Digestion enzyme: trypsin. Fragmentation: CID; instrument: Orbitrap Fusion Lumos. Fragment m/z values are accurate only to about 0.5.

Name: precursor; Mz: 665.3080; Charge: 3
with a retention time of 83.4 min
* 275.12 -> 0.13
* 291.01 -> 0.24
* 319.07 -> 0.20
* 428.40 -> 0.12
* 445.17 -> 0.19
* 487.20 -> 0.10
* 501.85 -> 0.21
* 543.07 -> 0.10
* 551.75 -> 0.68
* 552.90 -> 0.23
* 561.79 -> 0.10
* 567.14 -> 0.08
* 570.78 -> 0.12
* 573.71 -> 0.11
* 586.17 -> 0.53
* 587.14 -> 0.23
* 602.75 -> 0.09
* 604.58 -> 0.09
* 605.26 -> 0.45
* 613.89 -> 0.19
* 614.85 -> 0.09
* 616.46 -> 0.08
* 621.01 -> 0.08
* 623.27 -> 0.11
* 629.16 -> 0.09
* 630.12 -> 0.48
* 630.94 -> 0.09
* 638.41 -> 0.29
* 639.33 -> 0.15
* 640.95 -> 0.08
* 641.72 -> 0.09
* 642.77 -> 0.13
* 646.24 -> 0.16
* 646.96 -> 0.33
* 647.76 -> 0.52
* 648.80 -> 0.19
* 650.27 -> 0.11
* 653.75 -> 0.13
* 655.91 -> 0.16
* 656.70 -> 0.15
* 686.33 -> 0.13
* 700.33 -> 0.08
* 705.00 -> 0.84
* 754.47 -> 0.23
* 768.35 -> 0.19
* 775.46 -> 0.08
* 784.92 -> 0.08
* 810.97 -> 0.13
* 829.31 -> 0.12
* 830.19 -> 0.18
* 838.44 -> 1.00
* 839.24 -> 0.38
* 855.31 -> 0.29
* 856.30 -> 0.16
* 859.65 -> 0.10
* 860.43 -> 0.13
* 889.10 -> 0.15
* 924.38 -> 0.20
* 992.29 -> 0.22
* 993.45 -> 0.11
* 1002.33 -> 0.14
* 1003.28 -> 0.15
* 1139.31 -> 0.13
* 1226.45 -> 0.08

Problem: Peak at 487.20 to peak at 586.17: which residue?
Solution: gap=98.97; residue=valine (V); residue mass=99.07

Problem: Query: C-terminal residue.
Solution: K (lysine).

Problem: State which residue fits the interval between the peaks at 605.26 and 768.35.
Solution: It works out to 163.09, which fits tyrosine (Y) (residue mass 163.06).

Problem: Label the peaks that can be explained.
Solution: 275.12 [y3 +GAK]; 445.17 [y5 +GI]; 605.26 [y6 +C[Carbamidomethyl]]; 768.35 [y7 +Y]; 855.31 [y8 +S]; 1002.33 [y9 +F]; 501.85 [y9++]; 647.76 [y11++ +YE]; 705.00 [y12++ +N]; 754.47 [y13++ +V]; 838.44 [y15++ +PA]; 319.07 [b4]; 487.20 [b6 +PA]; 586.17 [b7 +V]; 700.33 [b8 +N]; 992.29 [b10 +YE]; 1226.45 [b12 +FS]; 613.89 [b12++]; 775.46 [b14++ +YC[Carbamidomethyl]]; 860.43 [b16++ +GI]; 889.10 [b17++ +G]; 924.38 [b18++ +A]; 686.33 [b13-H2O++]; 587.14 [b7 isotope]; 856.30 [y8 isotope]; 993.45 [b10 isotope]

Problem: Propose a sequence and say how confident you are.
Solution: GGGFPAVNYEFSYC[Carbamidomethyl]GIGAK
Certainty: firm, 99%

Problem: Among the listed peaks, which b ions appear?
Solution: b4, b6, b7, b8, b10, b12, b14, b16, b17 and b18.

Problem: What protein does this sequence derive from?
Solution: glutamine synthetase (PIBRA_LOCUS12874, A0A9P0TSC0, Pieris brassicae), residues 145 to 163 (other genes whose proteins hold it: 1).